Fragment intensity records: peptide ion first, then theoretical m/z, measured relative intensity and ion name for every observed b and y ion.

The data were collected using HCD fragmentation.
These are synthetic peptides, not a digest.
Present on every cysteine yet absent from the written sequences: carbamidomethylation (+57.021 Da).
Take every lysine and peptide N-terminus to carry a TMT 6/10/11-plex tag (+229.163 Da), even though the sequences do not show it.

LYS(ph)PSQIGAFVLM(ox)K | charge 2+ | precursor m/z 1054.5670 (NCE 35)
343.254: 999 [b1]
376.276: 599 [y1]
506.318: 599 [b2]
523.311: 220 [y2]
636.395: 240 [y3]
735.464: 110 [y4]
882.532: 100 [y5]
953.569: 50 [y6]
985.459: 50 [b6]
1010.591: 310 [y7]
1098.543: 90 [b7]
1123.675: 100 [y8]
1155.565: 30 [b8]
1226.602: 30 [b9]
1251.733: 20 [y9]
1338.765: 30 [y10]
1435.818: 260 [y11]
1472.739: 30 [b11]

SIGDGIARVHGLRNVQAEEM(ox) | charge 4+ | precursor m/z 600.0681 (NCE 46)
166.053: 999 [y1]
295.096: 53 [y2]
317.202: 237 [b1]
412.573: 53 [b10+++]
430.286: 131 [b2]
431.581: 53 [b11+++]
487.308: 118 [b3]
500.293: 197 [b8++]
521.309: 118 [b13+++]
549.827: 79 [b9++]
559.323: 171 [b14+++]
592.346: 158 [b15+++]
602.335: 644 [b4]
618.357: 118 [b10++]
635.032: 197 [b16+++]
646.867: 118 [b11++]
658.711: 53 [b17+++]
659.356: 355 [b5]
701.726: 79 [b18+++]
703.409: 92 [b12++]
772.440: 131 [b6]
843.477: 53 [b7]

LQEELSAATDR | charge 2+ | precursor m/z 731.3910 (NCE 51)
175.119: 999 [y1]
290.146: 90 [y2]
343.254: 519 [b1]
391.194: 40 [y3]
462.231: 50 [y4]
471.313: 460 [b2]
533.268: 50 [y5]
600.355: 480 [b3]
620.300: 40 [y6]
729.398: 480 [b4]
733.384: 30 [y7]
842.482: 80 [b5]
862.427: 20 [y8]
929.514: 40 [b6]

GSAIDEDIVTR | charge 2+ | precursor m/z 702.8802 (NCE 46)
175.119: 839 [y1]
276.167: 200 [y2]
287.192: 180 [b1]
374.224: 360 [b2]
375.235: 170 [y3]
445.261: 649 [b3]
488.319: 849 [y4]
558.345: 340 [b4]
603.346: 140 [y5]
673.372: 689 [b5]
732.389: 290 [y6]
802.414: 160 [b6]
847.416: 50 [y7]
917.441: 999 [b7]
960.500: 20 [y8]
1030.525: 40 [b8]
1031.537: 30 [y9]
1118.569: 10 [y10]

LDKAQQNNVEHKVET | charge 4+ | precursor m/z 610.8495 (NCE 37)
120.066: 154 [y1]
343.254: 38 [b1]
408.273: 154 [b3++]
421.750: 154 [y5++]
443.792: 346 [b4++]
458.281: 115 [b2]
507.821: 577 [b5++]
571.850: 500 [b6++]
579.321: 269 [b11+++]
628.872: 577 [b7++]
685.893: 999 [b8++]
705.434: 269 [y4]
735.427: 307 [b9++]
799.949: 346 [b10++]
842.493: 269 [y5]
971.536: 230 [y6]

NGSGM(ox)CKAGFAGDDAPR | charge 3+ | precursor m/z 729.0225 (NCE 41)
175.119: 340 [y1]
272.172: 180 [y2]
343.209: 999 [y3]
344.213: 290 [b1]
401.235: 50 [b2]
458.236: 400 [y4]
488.267: 50 [b3]
545.288: 70 [b4]
605.310: 20 [b7++]
630.284: 40 [y6]
667.357: 110 [y11++]
669.339: 50 [b9++]
701.321: 60 [y7]
747.372: 30 [y12++]
848.390: 30 [y8]
849.401: 10 [y14++]
905.411: 80 [y9]
921.929: 10 [b14++]
976.448: 70 [y10]

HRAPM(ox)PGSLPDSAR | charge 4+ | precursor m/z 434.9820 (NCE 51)
175.119: 969 [y1]
198.794: 50 [b3+++]
231.145: 30 [b4+++]
246.156: 120 [y2]
262.169: 490 [b2++]
273.138: 60 [y5++]
280.157: 20 [b5+++]
297.687: 519 [b3++]
333.188: 999 [y3]
346.214: 270 [b4++]
367.229: 210 [b1]
419.731: 130 [b5++]
448.215: 799 [y4]
496.768: 30 [b7++]
523.330: 100 [b2]
545.268: 320 [y5]
594.367: 40 [b3]
691.420: 30 [b4]

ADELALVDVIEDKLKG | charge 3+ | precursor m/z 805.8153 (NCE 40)
301.207: 210 [b1]
416.234: 589 [b2]
433.297: 300 [y2]
452.323: 599 [y4++]
509.837: 150 [y5++]
545.277: 519 [b3]
546.381: 200 [y3]
630.900: 120 [y7++]
658.361: 539 [b4]
680.434: 300 [y8++]
729.398: 999 [b5]
737.948: 90 [y9++]
842.482: 490 [b6]
879.542: 100 [y12++]
903.639: 120 [y4]
941.551: 230 [b7]
1018.666: 80 [y5]
1056.578: 490 [b8]
1147.709: 90 [y6]
1260.793: 120 [y7]

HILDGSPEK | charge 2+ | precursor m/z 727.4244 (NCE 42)
367.229: 999 [b1]
376.276: 589 [y1]
480.313: 430 [b2]
505.318: 70 [y2]
593.397: 110 [b3]
602.371: 579 [y3]
689.403: 90 [y4]
708.424: 310 [b4]
746.425: 450 [y5]
852.478: 100 [b6]
861.452: 140 [y6]
974.536: 200 [y7]
1087.620: 120 [y8]